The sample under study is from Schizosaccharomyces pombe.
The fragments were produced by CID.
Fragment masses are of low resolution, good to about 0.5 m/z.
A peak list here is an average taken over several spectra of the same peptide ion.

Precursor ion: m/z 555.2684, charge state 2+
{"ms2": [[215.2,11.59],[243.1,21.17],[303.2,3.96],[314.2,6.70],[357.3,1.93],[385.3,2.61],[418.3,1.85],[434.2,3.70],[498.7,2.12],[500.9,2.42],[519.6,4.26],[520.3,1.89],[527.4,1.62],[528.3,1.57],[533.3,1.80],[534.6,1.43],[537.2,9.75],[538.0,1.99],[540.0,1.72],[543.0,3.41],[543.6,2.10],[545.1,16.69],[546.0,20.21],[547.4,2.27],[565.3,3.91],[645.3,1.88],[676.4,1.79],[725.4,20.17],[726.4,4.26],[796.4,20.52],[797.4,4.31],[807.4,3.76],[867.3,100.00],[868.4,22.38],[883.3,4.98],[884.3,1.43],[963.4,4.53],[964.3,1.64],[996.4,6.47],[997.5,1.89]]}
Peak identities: 303.2 -> y3 | 565.3 -> y5 | 725.4 -> y6 | 796.4 -> y7 | 867.3 -> y8 | 434.2 -> y8(2+) | 996.4 -> y9 | 498.7 -> y9(2+) | 243.1 -> b2 | 314.2 -> b3 | 385.3 -> b4 | 545.1 -> b5 | 807.4 -> b7 | 963.4 -> b9 | 215.2 -> a2 | 546.0 -> p-H2O(2+) | 726.4 -> y6 M+1 | 797.4 -> y7 M+1 | 868.4 -> y8 M+1 | 964.3 -> b9 M+1 | 997.5 -> y9 M+1
Best candidate: IEAAC(cam)FDGVK (0.99)
Intensity explained: 85%
Bond coverage: 7 of 9